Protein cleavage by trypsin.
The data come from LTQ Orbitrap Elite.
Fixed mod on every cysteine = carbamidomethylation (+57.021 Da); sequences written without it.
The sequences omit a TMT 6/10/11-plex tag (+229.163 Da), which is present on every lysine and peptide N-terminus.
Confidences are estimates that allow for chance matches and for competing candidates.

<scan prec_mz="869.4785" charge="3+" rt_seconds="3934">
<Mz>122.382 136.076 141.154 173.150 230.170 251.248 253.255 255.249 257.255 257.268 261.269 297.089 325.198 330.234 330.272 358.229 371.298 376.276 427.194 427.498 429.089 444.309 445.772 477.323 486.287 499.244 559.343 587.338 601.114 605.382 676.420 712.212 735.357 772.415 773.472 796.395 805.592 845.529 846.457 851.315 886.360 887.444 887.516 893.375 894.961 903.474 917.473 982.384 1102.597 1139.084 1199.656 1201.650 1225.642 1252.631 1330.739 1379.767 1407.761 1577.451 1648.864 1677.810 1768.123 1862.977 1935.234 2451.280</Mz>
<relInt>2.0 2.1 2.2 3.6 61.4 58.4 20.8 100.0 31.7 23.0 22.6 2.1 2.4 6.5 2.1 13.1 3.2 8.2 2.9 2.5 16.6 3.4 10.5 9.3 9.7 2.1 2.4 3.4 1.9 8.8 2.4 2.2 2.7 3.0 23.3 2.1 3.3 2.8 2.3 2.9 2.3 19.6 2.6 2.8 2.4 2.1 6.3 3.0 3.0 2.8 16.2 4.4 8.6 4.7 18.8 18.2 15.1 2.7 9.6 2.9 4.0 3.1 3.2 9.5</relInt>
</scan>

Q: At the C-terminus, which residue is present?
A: Lysine, i.e. K.

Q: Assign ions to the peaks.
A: [(376.28, "y1 +K"), (477.32, "y2 +T"), (605.38, "y3 +Q"), (676.42, "y4 +A"), (773.47, "y5 +P"), (887.52, "y6 +N"), (1102.60, "y9 +GSA"), (1199.66, "y10 +P"), (358.23, "b1 +Q"), (486.29, "b2 +Q"), (587.34, "b3 +T"), (772.42, "b5 +GQ"), (887.44, "b6 +D"), (1407.76, "b8 +YK"), (1648.86, "b11 +PGS"), (917.47, "b13^2+ +AN"), (330.23, "a1"), (559.34, "a3"), (1379.77, "a8"), (427.19, "internal PGSAN"), (136.08, "immonium Y"), (230.17, "cleaved tag")]

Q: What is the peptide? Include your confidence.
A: QQTGQDYKPGSANPAQTK
Reliability: very high, 99%

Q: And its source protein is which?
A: Bifunctional glutamate/proline--tRNA ligase (A0A3Q2GC26), residues 914 to 931.

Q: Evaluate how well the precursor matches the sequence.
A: Calculation gives m/z 869.4762, hence an error of +2.6 ppm.

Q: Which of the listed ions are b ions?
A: b1, b2, b3, b5, b6, b8, b11 and b13.